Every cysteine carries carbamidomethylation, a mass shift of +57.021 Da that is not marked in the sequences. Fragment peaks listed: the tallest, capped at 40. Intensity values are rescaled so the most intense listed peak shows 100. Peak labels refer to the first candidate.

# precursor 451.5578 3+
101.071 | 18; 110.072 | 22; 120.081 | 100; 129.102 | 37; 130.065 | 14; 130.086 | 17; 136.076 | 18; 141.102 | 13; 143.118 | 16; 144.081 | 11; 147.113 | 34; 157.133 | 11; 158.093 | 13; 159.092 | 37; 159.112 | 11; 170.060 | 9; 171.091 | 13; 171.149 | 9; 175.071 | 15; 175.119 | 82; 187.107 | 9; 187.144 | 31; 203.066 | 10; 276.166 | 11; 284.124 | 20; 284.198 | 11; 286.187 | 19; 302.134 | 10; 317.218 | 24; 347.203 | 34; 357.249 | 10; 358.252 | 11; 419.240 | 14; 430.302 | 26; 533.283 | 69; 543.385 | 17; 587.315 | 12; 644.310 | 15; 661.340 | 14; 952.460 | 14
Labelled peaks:
* 120.08 = imm F
* 175.12 = y1
* 533.28 = y4
* 159.09 = imm W
* 347.20 = y3
* 284.12 = b3-H2O
* 101.07 = imm Q
* 644.31 = y5-NH3
* 175.07 = a2
* 952.46 = y8
* 661.34 = y5
* 158.09 = y1-NH3
* 276.17 = y2
* 159.11 = internal SV-CO
* 203.07 = b2
* 302.13 = b3
* 187.11 = internal SV
Candidate sequences:
1. DSVVSGFQWATR, probability 99%
Calculated mass: 1351.6521 Da; Intensity explained: 55%; Bond coverage: 8 of 11; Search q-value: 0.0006; From protein: Elongation factor 2 (cot-3, Q96X45); Position in protein: 662-673; Taxon: Neurospora crassa; Residues the ladder does not order: D1-S2, S5-F7

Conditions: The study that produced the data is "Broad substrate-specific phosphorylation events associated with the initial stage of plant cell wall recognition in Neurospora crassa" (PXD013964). Organism(s): Neurospora crassa. Sample details: strain: FGSC 2489; genotype: wild type; medium: Vogel's salts, pre-grown on 2% sucrose; treatment: glucomannodextrins; dose: 2 mM; time: 2 minute. Protease used: trypsin. The data come from Q Exactive.